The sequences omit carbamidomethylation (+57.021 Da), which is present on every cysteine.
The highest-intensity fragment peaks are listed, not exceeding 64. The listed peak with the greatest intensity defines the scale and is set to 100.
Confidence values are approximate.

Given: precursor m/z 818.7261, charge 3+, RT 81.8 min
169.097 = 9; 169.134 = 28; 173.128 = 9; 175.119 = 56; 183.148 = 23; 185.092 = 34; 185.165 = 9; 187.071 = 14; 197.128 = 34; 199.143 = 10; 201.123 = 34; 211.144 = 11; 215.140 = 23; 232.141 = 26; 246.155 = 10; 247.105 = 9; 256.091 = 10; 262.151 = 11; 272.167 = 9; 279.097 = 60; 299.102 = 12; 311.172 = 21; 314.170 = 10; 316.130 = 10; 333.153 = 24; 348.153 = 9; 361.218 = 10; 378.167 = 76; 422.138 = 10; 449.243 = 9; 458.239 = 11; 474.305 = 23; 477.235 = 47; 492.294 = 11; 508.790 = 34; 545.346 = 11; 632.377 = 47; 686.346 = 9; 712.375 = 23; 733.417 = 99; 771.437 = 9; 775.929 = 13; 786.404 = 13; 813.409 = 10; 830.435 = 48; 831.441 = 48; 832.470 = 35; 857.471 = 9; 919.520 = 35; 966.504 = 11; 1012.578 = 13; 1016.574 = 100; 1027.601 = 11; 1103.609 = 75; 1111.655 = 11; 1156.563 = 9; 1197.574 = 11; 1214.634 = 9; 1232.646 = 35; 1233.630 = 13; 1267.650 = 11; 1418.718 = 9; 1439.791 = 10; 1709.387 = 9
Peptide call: YDVVVDCANWESPSVTSALVSR
Posterior probability: 65%
Alternative assignments: YDVVVDCANWESPSVTSAIVSR, probability 30%
The sequence fits with Ile and with Leu.
Labelled peaks, taking the likeliest candidate: 175.12 is y1 +R | 262.15 is y2 +S | 361.22 is y3 +V | 474.31 is y4 +L | 545.35 is y5 +A | 632.38 is y6 +S | 733.42 is y7 +T | 919.52 is y9 +SV | 1016.57 is y10 +P | 508.79 is y10++ | 1103.61 is y11 +S | 1232.65 is y12 +E | 1418.72 is y13 +W | 279.10 is b2 +YD | 378.17 is b3 +V | 477.24 is b4 +V | 1214.63 is y12-H2O | 449.24 is a4 | 173.13 is VT-CO internal | 185.09 is SP internal | 199.14 is VV internal | 201.12 is VT internal | 314.17 is DVV internal | 316.13 is WE internal

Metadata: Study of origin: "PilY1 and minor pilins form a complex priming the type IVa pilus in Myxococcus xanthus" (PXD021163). Taxon: Myxococcus xanthus DK 1622. The sample: strain: DK1622 derivative. Enzyme: trypsin. Run on Q Exactive.